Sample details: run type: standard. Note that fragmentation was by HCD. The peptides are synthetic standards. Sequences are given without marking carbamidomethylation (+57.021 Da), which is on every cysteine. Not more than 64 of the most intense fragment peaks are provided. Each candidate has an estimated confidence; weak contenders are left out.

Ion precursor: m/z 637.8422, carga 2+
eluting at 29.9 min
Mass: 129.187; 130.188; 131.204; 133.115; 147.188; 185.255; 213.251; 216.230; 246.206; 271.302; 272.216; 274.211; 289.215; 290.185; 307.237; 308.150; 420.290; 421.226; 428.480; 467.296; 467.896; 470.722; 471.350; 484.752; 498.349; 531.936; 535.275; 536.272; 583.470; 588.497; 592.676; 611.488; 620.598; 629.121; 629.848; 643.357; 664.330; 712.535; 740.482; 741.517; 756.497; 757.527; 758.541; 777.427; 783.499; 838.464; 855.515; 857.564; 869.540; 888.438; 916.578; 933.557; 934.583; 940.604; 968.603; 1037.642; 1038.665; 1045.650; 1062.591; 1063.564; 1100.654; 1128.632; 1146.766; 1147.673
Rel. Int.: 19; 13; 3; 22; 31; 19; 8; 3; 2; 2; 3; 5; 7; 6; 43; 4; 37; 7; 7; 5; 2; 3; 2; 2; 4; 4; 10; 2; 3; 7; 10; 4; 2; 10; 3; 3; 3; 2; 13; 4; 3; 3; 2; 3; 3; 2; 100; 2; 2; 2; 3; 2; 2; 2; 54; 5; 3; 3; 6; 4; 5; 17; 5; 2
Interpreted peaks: no assignments
Putative peptide: VIERLEDLCK, probability 60%
Measured neutral mass: 1273.670 Da